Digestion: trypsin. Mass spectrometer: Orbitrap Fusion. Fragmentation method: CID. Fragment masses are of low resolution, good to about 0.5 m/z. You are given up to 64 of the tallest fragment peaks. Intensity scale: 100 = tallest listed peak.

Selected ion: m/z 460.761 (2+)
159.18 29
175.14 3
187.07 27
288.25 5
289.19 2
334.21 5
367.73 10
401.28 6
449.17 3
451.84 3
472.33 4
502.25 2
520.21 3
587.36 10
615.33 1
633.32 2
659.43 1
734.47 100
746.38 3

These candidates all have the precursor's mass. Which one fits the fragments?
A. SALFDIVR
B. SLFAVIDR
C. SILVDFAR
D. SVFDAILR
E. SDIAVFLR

The answer is D.

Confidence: 99%
Fragment ions: a2 (159.18), y1 (175.14), b2 (187.07), y2 (288.25), b3 (334.21), y6 2+ (367.73), y3 (401.28), b4 (449.17), parent-H2O 2+ (451.84), y4 (472.33), b5-H2O (502.25), b5 (520.21), y5 (587.36), b6-H2O (615.33), b6 (633.32), y6 (734.47), b7 (746.38)